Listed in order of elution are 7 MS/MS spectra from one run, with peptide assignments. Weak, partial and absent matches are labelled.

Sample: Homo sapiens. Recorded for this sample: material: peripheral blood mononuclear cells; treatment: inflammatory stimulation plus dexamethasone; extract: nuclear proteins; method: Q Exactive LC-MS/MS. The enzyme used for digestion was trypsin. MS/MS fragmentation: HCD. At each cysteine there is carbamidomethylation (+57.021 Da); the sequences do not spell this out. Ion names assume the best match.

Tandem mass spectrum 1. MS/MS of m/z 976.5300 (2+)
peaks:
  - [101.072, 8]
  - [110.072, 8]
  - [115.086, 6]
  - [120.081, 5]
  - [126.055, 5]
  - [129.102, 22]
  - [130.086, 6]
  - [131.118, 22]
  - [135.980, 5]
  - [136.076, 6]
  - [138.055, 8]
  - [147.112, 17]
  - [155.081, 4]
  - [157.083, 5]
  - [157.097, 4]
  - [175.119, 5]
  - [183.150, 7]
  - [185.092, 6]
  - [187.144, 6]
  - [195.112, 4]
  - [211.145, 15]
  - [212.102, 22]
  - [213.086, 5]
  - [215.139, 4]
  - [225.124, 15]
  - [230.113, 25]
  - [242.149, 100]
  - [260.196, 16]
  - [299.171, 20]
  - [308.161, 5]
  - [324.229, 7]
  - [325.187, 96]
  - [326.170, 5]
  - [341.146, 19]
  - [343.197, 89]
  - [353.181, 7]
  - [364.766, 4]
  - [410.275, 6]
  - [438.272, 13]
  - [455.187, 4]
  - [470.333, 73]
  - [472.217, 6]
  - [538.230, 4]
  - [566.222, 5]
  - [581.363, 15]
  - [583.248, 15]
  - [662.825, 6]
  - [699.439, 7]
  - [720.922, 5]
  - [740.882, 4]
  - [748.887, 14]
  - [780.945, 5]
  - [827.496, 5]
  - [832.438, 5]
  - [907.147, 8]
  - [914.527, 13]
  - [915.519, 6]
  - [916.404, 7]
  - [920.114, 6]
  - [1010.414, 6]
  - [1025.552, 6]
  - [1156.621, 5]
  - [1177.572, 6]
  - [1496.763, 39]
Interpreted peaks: y1 (147.112); y2 (260.196); y4 (470.333); y6 (699.439); y7 (827.496); y8 (914.527); y10 (1156.621); y13 (1496.763); y13++ (748.887); b2 (242.149); b3 (343.197); y1-H2O (129.102); y1-NH3 (130.086); y5-NH3 (581.363); y9-NH3 (1025.552); b2-NH3 (225.124); b3-H2O (325.187); b3-NH3 (326.170); b4-H2O (438.272); int LP-CO (183.150); int PN[+0.9840]-CO (185.092); int TL-CO (187.144); int LP (211.145); int QT-H2O (212.102); int PN[+0.9840] (213.086); int TL (215.139); int QT (230.113); int PLL (324.229); int PN[+0.9840]Q (341.146); int PN[+0.9840]QN (455.187); int PN[+0.9840]QNQ (583.248); imm(Q) (101.072)
Possible peptides:
1. IQTLPN[+0.9840]QNQSQTQPLLK [medium]
2. IQTLPNQ[+0.9840]NQSQTQPLLK [very low]
Same sequence; the site is what is uncertain.
From protein: Cell division cycle and apoptosis regulator protein 1 (CCAR1, Q8IX12)

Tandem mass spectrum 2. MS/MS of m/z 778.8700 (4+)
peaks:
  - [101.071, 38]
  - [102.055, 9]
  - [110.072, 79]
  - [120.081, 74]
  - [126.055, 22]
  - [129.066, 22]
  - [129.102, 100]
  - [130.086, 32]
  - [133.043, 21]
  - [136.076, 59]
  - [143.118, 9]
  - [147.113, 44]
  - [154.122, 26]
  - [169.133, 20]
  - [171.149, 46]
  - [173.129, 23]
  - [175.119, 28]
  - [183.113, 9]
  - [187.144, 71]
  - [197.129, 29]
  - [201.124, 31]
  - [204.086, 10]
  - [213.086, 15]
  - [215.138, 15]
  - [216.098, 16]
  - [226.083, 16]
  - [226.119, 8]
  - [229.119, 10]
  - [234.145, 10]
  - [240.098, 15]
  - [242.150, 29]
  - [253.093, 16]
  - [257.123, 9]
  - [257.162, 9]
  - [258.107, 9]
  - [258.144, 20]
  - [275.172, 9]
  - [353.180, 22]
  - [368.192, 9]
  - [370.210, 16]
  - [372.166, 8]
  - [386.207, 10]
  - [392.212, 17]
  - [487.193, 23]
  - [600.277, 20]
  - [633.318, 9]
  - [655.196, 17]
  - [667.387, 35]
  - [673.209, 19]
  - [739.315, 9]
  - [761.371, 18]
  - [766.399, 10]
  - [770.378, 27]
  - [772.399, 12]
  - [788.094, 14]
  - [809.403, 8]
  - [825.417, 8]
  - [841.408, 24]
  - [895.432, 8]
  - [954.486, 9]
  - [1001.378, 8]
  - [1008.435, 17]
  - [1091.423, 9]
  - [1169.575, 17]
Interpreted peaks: y1 (147.113); y2 (275.172); y5 (633.318); y6 (770.378); y7 (841.408); y8 (954.486); y10 (1169.575); b3 (372.166); b4 (487.193); b5 (600.277); y1-H2O (129.102); y1-NH3 (130.086); y2-H2O (257.162); y2-NH3 (258.144); y3-H2O (386.207); y14-NH3++ (825.417); b9-H2O (1001.378); int GSA (216.098); int QLQ (370.210); imm(Q) (101.071); imm(E) (102.055); imm(H) (110.072); imm(C(cam)) (133.043); imm(Y) (136.076)
Possible peptides:
1. AYHDLCDGSANQLQQLQSQLAHQTEQK with an M+1 precursor [fairly high]
Calculated mass: 3110.4476 Da
Backbone bonds with an ion: 10 of 26
From protein: Microtubule-actin cross-linking factor 1, isoforms 1/2/3/4/5 (MACF1, Q9UPN3)
Order taken from the database: A1-H3, C6-Q17, S18-Q19, Q23-E25

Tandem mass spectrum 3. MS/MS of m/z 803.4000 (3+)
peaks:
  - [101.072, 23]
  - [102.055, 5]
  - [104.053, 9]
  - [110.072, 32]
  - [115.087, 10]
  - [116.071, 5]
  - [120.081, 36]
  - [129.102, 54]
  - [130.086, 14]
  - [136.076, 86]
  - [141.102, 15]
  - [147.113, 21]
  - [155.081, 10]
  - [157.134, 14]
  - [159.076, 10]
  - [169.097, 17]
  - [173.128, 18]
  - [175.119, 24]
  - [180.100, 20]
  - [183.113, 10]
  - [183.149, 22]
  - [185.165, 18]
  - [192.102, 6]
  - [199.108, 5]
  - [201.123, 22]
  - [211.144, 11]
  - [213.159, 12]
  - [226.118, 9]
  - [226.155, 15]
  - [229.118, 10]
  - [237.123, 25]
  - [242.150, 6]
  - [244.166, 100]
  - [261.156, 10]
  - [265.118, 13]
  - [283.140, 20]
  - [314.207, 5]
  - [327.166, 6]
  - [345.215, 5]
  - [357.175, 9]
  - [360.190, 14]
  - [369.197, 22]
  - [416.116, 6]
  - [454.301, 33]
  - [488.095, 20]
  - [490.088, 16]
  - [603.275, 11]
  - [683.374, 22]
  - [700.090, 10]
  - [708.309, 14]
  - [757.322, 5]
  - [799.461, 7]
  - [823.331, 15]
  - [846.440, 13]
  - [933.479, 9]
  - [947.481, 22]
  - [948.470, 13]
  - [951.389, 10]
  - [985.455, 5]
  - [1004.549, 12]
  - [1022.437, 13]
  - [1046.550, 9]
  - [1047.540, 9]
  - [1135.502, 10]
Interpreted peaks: y1 (147.113); y2 (244.166); y4 (454.301); y7 (683.374); y8 (846.440); y9 (947.481); y10 (1046.550); b2 (265.118); b9 (1022.437); y1-H2O (129.102); y1-NH3 (130.086); y2-H2O (226.155); a2 (237.123); int LVT (314.207); int PTQ (327.166); imm(Q) (101.072); imm(M) (104.053); imm(Y) (136.076)
Possible peptides:
1. YTPTQQGN[+0.9840]MQVLVTYGGDPIPK [very low]
2. YTPTQQ[+0.9840]GNMQVLVTYGGDPIPK [very low]
3. YTPTQ[+0.9840]QGNMQVLVTYGGDPIPK [very low]
4. YTPTQQGNMQ[+0.9840]VLVTYGGDPIPK [very low]
Same sequence; the site is what is uncertain.
From protein: Filamin-B (FLNB, O75369)

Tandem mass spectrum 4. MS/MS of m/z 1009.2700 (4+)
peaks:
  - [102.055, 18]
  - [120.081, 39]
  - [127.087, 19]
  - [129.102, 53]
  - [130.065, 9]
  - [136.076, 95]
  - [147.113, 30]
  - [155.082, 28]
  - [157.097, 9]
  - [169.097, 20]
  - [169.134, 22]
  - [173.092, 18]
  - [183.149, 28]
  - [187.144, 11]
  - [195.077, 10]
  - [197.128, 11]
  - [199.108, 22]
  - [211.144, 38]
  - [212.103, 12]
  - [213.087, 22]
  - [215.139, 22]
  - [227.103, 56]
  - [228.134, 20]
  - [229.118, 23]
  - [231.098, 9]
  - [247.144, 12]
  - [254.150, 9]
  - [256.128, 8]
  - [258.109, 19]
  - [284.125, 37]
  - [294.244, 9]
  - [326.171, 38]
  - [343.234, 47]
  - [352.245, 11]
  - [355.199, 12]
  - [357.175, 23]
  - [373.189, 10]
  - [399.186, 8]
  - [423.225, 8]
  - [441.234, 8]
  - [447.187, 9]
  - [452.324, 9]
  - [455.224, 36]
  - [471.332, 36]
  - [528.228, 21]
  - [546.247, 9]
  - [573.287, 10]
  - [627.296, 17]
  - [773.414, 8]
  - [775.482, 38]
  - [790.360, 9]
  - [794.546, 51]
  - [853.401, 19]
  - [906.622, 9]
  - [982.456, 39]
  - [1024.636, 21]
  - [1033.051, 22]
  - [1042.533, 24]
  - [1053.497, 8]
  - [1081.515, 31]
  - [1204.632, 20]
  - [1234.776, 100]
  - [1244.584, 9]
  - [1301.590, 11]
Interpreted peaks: y1 (147.113); y3 (343.234); y4 (471.332); y7 (794.546); y9 (1024.636); y11 (1234.776); y18++ (1033.051); y21++ (1204.632); b3 (455.224); b7 (853.401); b8 (982.456); b9 (1081.515); b10 (1244.584); b11 (1301.590); y1-H2O (129.102); int GPE (284.125); int PEV (326.171); int PTAE (399.186); int PLTE (441.234); int YGPE (447.187); int PIIK (452.324); int PTAEE (528.228); int PTAEEV (627.296); imm(E) (102.055); imm(Y) (136.076)
Possible peptides:
1. KYYPTAEEVYGPEVETIVQ[+0.9840]EEDTQPLTEPIIKPVK [low]
2. KYYPTAEEVYGPEVETIVQEEDTQ[+0.9840]PLTEPIIKPVK [very low]
3. KYYPTAEEVYGPEVETIVQEEDTQPLTEPIIKPVK with an M+1 precursor [very low]
From protein: 116 kDa U5 small nuclear ribonucleoprotein component (EFTUD2, Q15029)

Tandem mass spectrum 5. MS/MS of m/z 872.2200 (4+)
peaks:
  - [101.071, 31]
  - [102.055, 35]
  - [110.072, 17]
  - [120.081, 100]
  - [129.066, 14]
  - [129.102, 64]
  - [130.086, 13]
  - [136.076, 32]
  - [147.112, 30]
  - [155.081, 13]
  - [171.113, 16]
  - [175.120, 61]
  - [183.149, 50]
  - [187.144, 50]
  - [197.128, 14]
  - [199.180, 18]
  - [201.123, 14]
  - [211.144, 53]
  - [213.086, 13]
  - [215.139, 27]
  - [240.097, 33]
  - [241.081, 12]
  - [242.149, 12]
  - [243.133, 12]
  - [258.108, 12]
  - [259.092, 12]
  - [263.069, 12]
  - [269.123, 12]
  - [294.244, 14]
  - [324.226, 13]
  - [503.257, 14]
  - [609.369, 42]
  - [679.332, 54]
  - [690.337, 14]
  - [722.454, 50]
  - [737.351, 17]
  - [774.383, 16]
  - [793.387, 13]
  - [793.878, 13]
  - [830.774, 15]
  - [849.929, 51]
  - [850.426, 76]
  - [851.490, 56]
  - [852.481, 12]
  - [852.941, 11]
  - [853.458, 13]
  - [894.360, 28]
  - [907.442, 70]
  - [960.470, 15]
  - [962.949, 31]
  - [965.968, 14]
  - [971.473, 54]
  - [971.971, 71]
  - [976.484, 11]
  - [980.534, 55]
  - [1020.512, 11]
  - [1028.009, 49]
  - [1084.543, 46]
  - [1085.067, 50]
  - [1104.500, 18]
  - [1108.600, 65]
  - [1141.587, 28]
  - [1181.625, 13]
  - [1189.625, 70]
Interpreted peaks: y1 (175.120); y10++ (679.332); y12++ (793.387); y13++ (849.929); y14++ (907.442); y15++ (971.473); y16++ (1028.009); y17++ (1084.543); y19++ (1189.625); b5 (609.369); b6 (722.454); b7 (851.490); b8 (980.534); b9 (1108.600); y15-NH3++ (962.949); b2-NH3 (269.123); a1 (102.055); int PL-CO (183.149); int PL (211.144); int LE-CO (215.139); int EQ-H2O (240.097); int EE-H2O (241.081); int LQ (242.149); int LE (243.133); int EQ (258.108); int EE (259.092); int PLL (324.226); imm(Q) (101.071); y13++ M+1 (850.426); y15++ M+1 (971.971)
Possible peptides:
1. ERPLLLEEQPLLLQDLLDQERQEQQQQR [fairly high]
Calculated mass: 3484.8274 Da
Backbone bonds with an ion: 13 of 27
From protein: Histone-lysine N-methyltransferase 2C (KMT2C, Q8NEZ4)
Order taken from the database: E1-L5, P10-L11, L17-D18, Q19-Q27

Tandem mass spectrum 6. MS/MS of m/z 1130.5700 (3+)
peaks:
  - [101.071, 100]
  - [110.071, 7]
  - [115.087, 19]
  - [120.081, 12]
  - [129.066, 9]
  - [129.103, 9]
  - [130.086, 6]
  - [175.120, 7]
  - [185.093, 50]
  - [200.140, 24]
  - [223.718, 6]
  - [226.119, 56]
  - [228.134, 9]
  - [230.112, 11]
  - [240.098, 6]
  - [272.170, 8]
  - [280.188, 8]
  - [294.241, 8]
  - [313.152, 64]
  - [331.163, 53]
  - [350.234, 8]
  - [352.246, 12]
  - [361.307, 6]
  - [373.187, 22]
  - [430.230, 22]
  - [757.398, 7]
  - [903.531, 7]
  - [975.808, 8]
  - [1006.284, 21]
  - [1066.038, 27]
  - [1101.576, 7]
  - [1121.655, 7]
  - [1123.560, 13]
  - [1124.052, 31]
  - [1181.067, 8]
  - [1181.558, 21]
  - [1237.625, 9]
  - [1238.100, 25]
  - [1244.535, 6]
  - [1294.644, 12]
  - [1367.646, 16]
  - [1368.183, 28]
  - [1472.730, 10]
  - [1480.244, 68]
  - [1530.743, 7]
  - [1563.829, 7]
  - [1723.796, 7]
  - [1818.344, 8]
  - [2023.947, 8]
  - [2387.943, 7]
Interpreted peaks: y1 (175.120); y2 (272.170); y13++ (757.398); y18++ (1066.038); y19++ (1123.560); y20++ (1181.067); y21++ (1237.625); y25++ (1480.244); b3 (331.163); b4 (430.230); b2-H2O (185.093); b3-H2O (313.152); int PQF (373.187); imm(Q) (101.071); imm(F) (120.081); y19++ M+1 (1124.052)
Possible peptides:
1. TTQVPQFILDDFIQNDRAAECNIVVTQPR with an M+1 precursor [fairly high]
Calculated mass: 3387.6881 Da
Backbone bonds with an ion: 9 of 28
From protein: ATP-dependent RNA helicase A (DHX9, Q08211)
Order taken from the database: T1-Q3, P5-I8, F12-D16, R17-Q27

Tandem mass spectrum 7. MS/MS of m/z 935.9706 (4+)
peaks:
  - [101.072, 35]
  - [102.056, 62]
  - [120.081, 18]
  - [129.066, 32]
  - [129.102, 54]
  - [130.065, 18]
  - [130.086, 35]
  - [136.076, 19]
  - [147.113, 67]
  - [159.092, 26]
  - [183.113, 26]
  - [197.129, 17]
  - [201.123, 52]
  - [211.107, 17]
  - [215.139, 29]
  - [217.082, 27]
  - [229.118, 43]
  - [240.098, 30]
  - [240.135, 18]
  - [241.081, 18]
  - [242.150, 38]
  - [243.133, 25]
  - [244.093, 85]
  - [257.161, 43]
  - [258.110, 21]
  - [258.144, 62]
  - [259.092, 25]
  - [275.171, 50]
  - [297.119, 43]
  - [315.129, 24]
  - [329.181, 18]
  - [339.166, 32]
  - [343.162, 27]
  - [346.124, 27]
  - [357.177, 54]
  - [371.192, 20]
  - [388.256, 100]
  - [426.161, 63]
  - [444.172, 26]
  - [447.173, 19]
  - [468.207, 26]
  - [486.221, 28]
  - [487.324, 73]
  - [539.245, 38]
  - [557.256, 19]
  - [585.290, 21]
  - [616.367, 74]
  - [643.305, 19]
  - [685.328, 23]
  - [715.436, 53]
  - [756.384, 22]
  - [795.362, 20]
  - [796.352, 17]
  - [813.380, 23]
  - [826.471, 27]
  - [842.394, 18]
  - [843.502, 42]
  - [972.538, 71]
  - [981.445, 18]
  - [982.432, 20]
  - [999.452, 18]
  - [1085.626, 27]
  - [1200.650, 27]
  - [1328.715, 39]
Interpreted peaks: y1 (147.113); y2 (275.171); y3 (388.256); y4 (487.324); y5 (616.367); y6 (715.436); y7 (843.502); y8 (972.538); y9 (1085.626); y10 (1200.650); y12 (1328.715); b3 (315.129); b4 (444.172); b5 (557.256); b7 (813.380); b8 (999.452); b14++ (842.394); y1-H2O (129.102); y1-NH3 (130.086); y2-H2O (257.161); y2-NH3 (258.144); y7-NH3 (826.471); b3-H2O (297.119); b4-H2O (426.161); b5-H2O (539.245); b7-H2O (795.362); b7-NH3 (796.352); b8-H2O (981.445); b8-NH3 (982.432); a1 (102.056); int GA (129.066); int LT-H2O (197.129); int EV-CO (201.123); int EV-H2O (211.107); int LT (215.139); int SE (217.082); int EV (229.118); int EQ-H2O (240.098); int EE-H2O (241.081); int LQ (242.150); int EL (243.133); int NE (244.093); int EQ (258.110); int EE (259.092); int KEA (329.181); int NEL-H2O (339.166); int VGAD (343.162); int SEE (346.124); int NEL (357.177); int ELQ (371.192); int TSEE (447.173); int DLEQ (486.221); imm(Q) (101.072); imm(W) (159.092)
Possible peptides:
1. EANELQQWINEKEAALTSEEVGADLEQVEVLQK [high]
Calculated mass: 3739.8428 Da
Backbone bonds with an ion: 17 of 32
From protein: Spectrin alpha chain, non-erythrocytic 1 (SPTAN1, Q13813)
Order taken from the database: E1-N3, I9-A14, A15-V21, G22-A23